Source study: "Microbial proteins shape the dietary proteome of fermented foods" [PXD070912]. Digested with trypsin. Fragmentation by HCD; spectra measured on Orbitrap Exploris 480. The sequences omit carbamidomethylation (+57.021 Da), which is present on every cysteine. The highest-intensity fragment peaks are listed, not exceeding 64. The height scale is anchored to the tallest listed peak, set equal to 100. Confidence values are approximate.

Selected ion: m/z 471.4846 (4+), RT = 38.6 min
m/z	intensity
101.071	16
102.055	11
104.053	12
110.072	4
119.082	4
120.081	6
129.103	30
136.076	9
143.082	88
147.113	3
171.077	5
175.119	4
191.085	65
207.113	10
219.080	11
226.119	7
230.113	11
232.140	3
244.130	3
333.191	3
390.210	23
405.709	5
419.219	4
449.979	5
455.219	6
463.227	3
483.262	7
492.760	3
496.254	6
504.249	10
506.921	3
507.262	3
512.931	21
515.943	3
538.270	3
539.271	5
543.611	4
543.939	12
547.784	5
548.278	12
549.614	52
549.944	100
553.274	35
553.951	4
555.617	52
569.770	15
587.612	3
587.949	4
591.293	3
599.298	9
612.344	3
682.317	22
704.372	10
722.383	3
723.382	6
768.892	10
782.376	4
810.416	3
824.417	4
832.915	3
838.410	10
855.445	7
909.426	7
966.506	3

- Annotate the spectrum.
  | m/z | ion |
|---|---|
| 175.119 | y1 |
| 232.140 | y2 |
| 333.191 | y3 |
| 390.210 | y4 |
| 553.274 | y5 |
| 682.317 | y6 |
| 810.416 | y7 |
| 405.709 | y7++ |
| 463.227 | y8++ |
| 704.372 | y12++ |
| 768.892 | y13++ |
| 512.931 | y13+++ |
| 832.915 | y14++ |
| 555.617 | y14+++ |
| 599.298 | y15+++ |
| 219.080 | b2 |
| 824.417 | y14-NH3++ |
| 191.085 | a2 |
| 101.071 | immonium Q |
| 102.055 | immonium E |
| 104.053 | immonium M |
| 136.076 | immonium Y |

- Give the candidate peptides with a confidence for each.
  1. SMQEVRVQDKEYGTGR - secure, 99%

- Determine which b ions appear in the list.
  b2.

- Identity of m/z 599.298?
  m/z 599.298, ion y15+++, the last 15 residues (MQEVRVQDKEYGTGR), charge 3+.

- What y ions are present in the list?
  y1, y2, y3, y4, y5, y6, y7, y8, y12, y13, y14 and y15.

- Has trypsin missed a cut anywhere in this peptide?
  2 found, after R6 and K10.